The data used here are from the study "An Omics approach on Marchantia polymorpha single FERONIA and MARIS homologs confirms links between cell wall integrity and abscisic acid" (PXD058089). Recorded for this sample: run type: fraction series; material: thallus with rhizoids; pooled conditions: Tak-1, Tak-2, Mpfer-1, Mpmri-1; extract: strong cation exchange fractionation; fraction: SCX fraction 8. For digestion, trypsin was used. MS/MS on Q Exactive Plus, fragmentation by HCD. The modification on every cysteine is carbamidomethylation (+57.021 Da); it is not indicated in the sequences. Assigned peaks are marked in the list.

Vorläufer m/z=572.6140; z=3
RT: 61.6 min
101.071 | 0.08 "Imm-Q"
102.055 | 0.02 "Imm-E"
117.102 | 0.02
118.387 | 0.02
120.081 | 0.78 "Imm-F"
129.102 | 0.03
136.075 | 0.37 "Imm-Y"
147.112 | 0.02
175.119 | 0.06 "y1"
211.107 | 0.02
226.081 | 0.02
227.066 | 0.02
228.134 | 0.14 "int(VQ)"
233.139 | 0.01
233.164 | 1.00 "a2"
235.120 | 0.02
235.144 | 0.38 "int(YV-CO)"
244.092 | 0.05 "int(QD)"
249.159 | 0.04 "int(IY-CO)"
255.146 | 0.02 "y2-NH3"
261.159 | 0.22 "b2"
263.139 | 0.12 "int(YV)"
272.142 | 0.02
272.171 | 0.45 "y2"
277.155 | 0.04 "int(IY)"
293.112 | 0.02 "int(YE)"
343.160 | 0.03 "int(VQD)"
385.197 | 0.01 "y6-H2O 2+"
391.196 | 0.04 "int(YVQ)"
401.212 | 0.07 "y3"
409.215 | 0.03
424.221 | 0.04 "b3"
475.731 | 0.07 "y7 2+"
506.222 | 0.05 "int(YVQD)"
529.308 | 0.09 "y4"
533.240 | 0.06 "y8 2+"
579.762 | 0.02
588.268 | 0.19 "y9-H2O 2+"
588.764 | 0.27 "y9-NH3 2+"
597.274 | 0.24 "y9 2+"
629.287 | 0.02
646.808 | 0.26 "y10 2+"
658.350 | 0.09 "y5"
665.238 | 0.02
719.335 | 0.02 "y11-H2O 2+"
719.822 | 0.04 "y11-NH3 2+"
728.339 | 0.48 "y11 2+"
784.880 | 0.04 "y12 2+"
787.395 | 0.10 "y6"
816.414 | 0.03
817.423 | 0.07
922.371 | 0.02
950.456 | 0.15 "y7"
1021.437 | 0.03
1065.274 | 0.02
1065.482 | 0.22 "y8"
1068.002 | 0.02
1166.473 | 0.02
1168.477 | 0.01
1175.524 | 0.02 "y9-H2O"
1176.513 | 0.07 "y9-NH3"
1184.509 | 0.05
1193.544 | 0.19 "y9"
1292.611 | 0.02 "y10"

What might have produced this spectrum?
FIYVQDYEEKEPR
Assignment confidence: 0.99

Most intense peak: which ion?
The ion observed at m/z 233.164 is a2. It represents the first 2 residues (FI), charge 1+, minus CO.

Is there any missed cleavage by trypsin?
Total missed: 1 (after K10).

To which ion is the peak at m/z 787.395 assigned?
The signal at m/z 787.395 corresponds to y6, namely the last 6 residues (EEKEPR), charge 1+.

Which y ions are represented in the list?
y1, y2, y3, y4, y5, y6, y7, y8, y9, y10, y11 and y12.